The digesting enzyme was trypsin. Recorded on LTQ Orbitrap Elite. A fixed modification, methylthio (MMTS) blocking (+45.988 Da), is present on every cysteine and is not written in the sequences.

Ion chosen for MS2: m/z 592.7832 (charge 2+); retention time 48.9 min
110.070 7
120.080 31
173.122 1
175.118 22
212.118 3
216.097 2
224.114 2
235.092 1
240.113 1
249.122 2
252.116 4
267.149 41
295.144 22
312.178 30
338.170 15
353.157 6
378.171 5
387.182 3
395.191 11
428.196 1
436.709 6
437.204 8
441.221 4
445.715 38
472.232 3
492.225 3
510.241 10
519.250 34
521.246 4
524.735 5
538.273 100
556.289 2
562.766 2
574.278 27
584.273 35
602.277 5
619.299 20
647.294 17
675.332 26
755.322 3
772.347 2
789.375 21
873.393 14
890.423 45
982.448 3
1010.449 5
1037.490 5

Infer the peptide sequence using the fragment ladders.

Given a precursor m/z of 592.7832 and a charge of 2+, the neutral mass equals 1183.552 Da.

y ions in order from the C-terminus, measured from water plus a proton (19.018):
y1 175.118: +156.100 = R
y2 312.178: +137.060 = H
y3 441.221: +129.043 = E
y4 538.273: +97.052 = P
y5 675.332: +137.059 = H
y6 789.375: +114.043 = N
y7 890.423: +101.048 = T
y8 1037.490: +147.067 = F
Difference between MH+ and the last y ion: 147.07 = F

b ions, from the N-terminus, starting at a proton (1.007):
b2 295.144: +294.137 = a gap consistent with F + F
b(n) 647.294: +352.150 = a stretch of undetermined residues
b(n) 873.393: +226.099 = perhaps E + P (order unknown)
b(n) 1010.449: +137.056 = H
Going from the last b ion to the whole peptide (MH+ minus water): 156.10 = R

Match = FFTNHPEHR, mass (calc.) = 1183.552 Da.

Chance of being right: 99%
Annotated peaks:
mz,ion
175.118,y1 +R
312.178,y2 +H
441.221,y3 +E
538.273,y4 +P
675.332,y5 +H
338.170,y5^2
789.375,y6 +N
395.191,y6^2
890.423,y7 +T
445.715,y7^2
1037.490,y8 +F
519.250,y8^2
295.144,b2 +FF
647.294,b5 +TNH
873.393,b7 +PE
1010.449,b8 +H
521.246,y4-NH3
772.347,y6-NH3
436.709,y7-H2O^2
492.225,b4-H2O
428.196,b7-H2O^2
267.149,a2
619.299,a5
982.448,a8
584.273,p-NH3^2
216.097,internal TN
249.122,internal FT
353.157,internal TNH
110.070,H immonium
120.080,F immonium